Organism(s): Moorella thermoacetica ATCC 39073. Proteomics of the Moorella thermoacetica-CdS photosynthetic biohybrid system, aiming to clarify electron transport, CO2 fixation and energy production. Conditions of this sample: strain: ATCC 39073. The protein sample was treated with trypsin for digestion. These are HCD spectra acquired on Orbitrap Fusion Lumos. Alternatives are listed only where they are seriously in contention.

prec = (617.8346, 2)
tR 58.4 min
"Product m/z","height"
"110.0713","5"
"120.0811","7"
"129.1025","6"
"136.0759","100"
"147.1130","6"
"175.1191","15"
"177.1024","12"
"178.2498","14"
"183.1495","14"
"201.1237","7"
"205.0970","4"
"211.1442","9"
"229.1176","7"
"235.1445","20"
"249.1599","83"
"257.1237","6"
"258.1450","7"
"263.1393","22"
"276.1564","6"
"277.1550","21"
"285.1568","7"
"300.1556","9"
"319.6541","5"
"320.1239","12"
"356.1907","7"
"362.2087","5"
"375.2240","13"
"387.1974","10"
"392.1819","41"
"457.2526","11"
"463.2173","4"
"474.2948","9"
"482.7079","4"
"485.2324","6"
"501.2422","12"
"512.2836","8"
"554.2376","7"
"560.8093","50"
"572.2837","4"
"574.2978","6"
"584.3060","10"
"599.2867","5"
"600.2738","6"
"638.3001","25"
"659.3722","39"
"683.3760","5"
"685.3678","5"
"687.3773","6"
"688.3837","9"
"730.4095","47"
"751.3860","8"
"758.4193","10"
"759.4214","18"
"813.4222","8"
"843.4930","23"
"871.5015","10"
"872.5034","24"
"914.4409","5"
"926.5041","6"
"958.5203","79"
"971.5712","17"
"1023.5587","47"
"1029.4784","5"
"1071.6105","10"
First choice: YLDLAGQVVEK
How sure: 90%
Precursor mass error: -4.7 ppm
Share of listed intensity explained: 52%
Cleavages seen: 9 of 10
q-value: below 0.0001
Neutral mass: 1233.655 Da
Residues whose order the peaks leave open: G6-Q7
Annotated peaks:
147.1130	y1
276.1564	y2
375.2240	y3
474.2948	y4
659.3722	y6
730.4095	y7
843.4930	y8
958.5203	y9
1071.6105	y10
277.1550	b2
392.1819	b3
129.1025	y1-H2O
258.1450	y2-H2O
249.1599	a2
201.1237	LD-CO internal
229.1176	LD internal
257.1237	AGQ internal
285.1568	GQV internal
300.1556	DLA internal
356.1907	AGQV internal
136.0759	immonium Y
Further peaks fit a co-eluting peptide: VYVLAINTSPR (2+, m/z 616.85): y1 175.1191, b2 263.1393, b3 362.2087, y5 574.2978, y6 687.3773, y7 758.4193, y8 871.5015